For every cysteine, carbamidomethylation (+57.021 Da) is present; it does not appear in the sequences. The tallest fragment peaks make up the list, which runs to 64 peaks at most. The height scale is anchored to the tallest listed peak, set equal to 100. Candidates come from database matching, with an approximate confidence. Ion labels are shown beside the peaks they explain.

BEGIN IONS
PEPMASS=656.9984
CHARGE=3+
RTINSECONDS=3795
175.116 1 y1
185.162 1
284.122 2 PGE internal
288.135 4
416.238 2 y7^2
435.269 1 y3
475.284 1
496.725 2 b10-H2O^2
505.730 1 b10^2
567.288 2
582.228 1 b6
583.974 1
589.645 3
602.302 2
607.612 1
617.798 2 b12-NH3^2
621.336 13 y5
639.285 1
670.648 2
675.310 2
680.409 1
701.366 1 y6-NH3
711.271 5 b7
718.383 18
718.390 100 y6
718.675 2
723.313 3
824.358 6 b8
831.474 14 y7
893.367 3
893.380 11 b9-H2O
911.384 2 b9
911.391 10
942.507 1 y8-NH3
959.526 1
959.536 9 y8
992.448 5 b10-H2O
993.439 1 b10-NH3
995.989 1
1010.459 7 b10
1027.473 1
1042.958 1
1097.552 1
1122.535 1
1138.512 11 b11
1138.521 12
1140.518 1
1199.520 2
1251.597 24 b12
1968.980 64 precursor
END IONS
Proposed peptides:
1. NAGDHSEISVQLPGEIFR	0.99
Theoretical neutral mass: 1967.9701 Da; Backbone bonds with an ion: 10 of 17; Taxon: Cuniculiplasma divulgatum; Observed mass: 1967.973 Da; Order not fixed by the main ion series: N1-S6, G14-E15, I16-F17

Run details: The biological source of the sample is Cuniculiplasma divulgatum. The sample: strain: S5 (JCM 30642T); material: cells; medium: modified DSMZ medium 88. Enzyme used for proteolysis: trypsin.